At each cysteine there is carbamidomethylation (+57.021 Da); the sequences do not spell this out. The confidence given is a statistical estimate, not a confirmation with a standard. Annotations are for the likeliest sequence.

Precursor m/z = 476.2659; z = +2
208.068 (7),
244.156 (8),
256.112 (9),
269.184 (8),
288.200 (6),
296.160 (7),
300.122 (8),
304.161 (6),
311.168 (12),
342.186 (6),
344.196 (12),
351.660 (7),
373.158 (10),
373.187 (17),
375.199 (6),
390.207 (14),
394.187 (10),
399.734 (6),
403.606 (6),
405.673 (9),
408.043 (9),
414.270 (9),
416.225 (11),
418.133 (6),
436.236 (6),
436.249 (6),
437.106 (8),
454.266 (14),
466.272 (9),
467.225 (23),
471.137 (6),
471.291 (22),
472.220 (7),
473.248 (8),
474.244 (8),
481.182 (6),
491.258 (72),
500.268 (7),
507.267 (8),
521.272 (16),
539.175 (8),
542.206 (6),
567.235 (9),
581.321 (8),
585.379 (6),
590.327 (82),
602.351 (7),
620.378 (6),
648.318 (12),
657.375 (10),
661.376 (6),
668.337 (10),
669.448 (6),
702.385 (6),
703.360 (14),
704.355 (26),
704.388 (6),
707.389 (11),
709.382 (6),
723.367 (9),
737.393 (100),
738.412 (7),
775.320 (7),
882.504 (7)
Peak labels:
390.21: y4
491.26: y5
590.33: y6
737.39: y7
373.19: y4-NH3
473.25: y5-H2O
344.20: b3-H2O
Candidate sequences:
1) TLFVTGASR: 0.99
Modifications: none; Chemical formula: C42H70N12O13; Mass error: -1.3 ppm; Share of listed intensity explained: 38%; Bonds covered: 4 of 8; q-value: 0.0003; Organism: Caulobacter vibrioides; Measured neutral mass: 950.517 Da; Order not shown by the fragments: T1-L2, G6-R9

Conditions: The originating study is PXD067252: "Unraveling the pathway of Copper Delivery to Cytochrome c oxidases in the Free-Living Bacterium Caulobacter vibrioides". Sample origin: Caulobacter vibrioides NA1000. Proteins were digested with trypsin. The instrument used was timsTOF Pro.